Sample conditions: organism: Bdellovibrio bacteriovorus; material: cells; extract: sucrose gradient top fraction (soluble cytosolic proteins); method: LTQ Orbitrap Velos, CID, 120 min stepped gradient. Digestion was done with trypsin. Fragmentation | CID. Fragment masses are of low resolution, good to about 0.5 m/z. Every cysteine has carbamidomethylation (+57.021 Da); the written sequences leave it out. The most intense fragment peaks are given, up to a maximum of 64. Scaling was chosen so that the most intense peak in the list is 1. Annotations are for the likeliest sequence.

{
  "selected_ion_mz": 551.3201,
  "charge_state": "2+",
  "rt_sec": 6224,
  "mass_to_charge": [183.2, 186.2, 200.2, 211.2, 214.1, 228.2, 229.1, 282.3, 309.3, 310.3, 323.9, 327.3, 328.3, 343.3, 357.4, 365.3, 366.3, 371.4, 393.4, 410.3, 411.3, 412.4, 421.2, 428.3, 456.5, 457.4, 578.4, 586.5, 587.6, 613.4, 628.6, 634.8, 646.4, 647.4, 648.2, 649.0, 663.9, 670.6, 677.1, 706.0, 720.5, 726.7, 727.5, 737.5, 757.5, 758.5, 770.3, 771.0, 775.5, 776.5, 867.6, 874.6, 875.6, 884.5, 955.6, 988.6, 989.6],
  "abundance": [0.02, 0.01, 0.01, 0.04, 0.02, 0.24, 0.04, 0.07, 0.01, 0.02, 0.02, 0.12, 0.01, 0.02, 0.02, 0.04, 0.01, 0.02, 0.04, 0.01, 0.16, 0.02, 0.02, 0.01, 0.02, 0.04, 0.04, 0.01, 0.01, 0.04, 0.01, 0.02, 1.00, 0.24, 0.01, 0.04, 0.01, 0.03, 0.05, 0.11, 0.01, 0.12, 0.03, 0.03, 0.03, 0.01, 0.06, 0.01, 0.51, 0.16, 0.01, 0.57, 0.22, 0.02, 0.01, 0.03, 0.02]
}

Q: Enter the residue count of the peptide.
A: It has 10 residues.

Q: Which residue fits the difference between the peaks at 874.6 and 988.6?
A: Observed difference: 114.0. Matching residue: asparagine (N). Residue mass: 114.0.

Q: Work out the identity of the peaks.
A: [(646.4, "y6"), (874.6, "y8"), (775.5, "y7"), (647.4, "y6 M+1"), (228.2, "b2"), (875.6, "y8 M+1"), (776.5, "y7 M+1"), (327.3, "b3"), (365.3, "y3"), (211.2, "b2-NH3"), (988.6, "y9"), (757.5, "y7-H2O"), (737.5, "b7"), (323.9, "y6++"), (310.3, "b3-NH3"), (989.6, "y9 M+1"), (884.5, "b8"), (366.3, "y3 M+1"), (955.6, "b9")]

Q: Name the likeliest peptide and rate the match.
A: LNVEPALFAK [very strong, 99%]

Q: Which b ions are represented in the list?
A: b2, b3, b7, b8 and b9.